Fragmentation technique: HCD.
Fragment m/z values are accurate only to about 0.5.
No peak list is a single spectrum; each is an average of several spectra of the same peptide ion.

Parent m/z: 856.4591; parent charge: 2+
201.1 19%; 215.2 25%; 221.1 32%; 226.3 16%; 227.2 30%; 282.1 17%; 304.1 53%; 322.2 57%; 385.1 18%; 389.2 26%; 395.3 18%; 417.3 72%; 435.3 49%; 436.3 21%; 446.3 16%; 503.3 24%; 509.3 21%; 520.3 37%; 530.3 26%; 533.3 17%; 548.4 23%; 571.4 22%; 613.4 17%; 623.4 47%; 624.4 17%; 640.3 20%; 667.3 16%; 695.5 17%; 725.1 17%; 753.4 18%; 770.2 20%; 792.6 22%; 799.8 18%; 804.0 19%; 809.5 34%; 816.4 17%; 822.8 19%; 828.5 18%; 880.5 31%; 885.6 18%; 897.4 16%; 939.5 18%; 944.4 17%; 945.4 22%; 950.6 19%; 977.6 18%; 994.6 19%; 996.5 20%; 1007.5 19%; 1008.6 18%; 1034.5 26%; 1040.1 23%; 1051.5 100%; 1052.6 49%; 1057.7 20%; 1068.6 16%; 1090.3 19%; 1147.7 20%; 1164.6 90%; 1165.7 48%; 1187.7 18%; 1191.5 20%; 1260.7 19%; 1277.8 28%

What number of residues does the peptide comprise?
Residue count: 15.

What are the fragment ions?
395.3 is y3, 509.3 is y4, 623.4 is y5, 809.5 is y6, 880.5 is y7, 994.6 is y8, 1051.5 is y9, 1164.6 is y10, 1277.8 is y11, 221.1 is b2, 322.2 is b3, 435.3 is b4, 548.4 is b5, 1034.5 is y9-NH3, 1260.7 is y11-NH3, 304.1 is b3-H2O, 417.3 is b4-H2O, 530.3 is b5-H2O, 885.6 is b9-H2O, 520.3 is a5, 624.4 is y5 M+1, 1052.6 is y9 M+1, 1165.7 is y10 M+1

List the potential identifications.
GYTLILGNAWNNL[Label:13C(6)]EK
P(correct): 0.99
Could also be: none in contention

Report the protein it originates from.
HTH-type transcriptional repressor PurR (purR, P0ACP7), residues 89 to 103.

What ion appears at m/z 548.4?
For m/z 548.4, the assignment is b5: the first 5 residues (GYTLI), charge 1+.

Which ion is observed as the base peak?
The identity of the m/z 1051.5 peak is y9: the last 9 residues (GNAWNNLEK), charge 1+.

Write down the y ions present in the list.
y3, y4, y5, y6, y7, y8, y9, y10 and y11.